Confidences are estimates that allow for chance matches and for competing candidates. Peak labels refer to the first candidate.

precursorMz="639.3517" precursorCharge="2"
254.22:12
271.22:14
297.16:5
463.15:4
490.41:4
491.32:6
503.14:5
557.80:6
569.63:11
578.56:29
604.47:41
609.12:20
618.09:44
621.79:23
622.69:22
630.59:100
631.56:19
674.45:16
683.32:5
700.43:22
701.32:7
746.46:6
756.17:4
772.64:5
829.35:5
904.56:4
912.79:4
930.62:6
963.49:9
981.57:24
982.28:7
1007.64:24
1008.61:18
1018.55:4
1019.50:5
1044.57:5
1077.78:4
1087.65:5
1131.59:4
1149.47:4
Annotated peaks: y7 at 674.45; y10 +PPL at 981.57; y11 2+ +R at 569.63; b2 +(+26)-NR at 297.16; b4 +PP at 491.32; b5 +L at 604.47; b7 +PA at 772.64; b8 +G at 829.35; b9 +T at 930.62; b10 +N at 1044.57; b11 +S at 1131.59; y10-H2O at 963.49; b6-H2O at 683.32; precursor-H2O 2+ at 630.59
Suggested sequence: (+26)-NRPPLPAGTNSK, 0.70 / something unlisted, 0.30

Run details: Species of origin: Homo sapiens. Experimental condition: strain: MCF-7; material: cells; extract: immunoprecipitate, in-gel trypsin digest. For digestion, trypsin was used. MS2 resolution: low (0.5 m/z tolerance).